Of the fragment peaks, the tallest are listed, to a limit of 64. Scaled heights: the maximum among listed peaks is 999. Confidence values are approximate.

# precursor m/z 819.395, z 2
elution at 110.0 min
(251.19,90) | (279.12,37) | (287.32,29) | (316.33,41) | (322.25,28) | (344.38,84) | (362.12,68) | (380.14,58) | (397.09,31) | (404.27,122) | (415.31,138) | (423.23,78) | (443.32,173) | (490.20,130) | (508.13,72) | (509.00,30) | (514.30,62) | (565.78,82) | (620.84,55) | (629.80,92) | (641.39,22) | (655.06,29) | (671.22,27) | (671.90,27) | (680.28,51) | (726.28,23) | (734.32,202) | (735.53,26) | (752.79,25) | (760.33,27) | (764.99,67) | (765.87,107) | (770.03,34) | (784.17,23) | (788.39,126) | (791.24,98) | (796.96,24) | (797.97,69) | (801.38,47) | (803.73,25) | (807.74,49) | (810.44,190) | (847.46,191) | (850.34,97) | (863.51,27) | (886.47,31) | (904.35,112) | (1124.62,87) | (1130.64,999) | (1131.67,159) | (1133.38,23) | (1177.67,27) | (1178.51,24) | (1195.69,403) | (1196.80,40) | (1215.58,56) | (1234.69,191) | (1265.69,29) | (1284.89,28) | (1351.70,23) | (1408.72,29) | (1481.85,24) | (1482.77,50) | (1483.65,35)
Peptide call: DYTQPGELPDVTFR [0.99]
PTMs: none
Chemical formula: C73H108N18O25
Calculated mass: 1636.7733 Da
Matched intensity: 54%
Protein: Membrane-associated protein (PAPYR_1043, A0ABQ8UVC9)
Location: 259-272
Order not fixed by the main ion series: D1-Y2, P5-E7, P9-V11, F13-R14
Fragment assignments: 251.19 (a2), 279.12 (b2), 322.25 (y2), 362.12 (b3-18), 380.14 (b3), 415.31 (y7-18(2+)), 423.23 (y3), 490.20 (b4-18), 508.13 (b4), 509.00 (b4 13C), 565.78 (y10(2+)), 629.80 (y11(2+)), 680.28 (y12(2+)), 734.32 (y6), 791.24 (b7), 810.44 (p-18(2+)), 847.46 (y7), 886.47 (b8-18), 904.35 (b8), 1130.64 (y10), 1131.67 (y10 13C), 1215.58 (b11)

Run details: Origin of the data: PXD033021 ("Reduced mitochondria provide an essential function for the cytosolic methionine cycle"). Sample from Paratrimastix pyriformis. Experimental condition: material: cells; tmt channels: differential centrifugation subcellular fractions (LOPIT). Enzymatic digestion was performed using trypsin. Spectra from Orbitrap Fusion, fragmentation method CID. Fragments were measured at unit resolution, so match them within 0.5 m/z.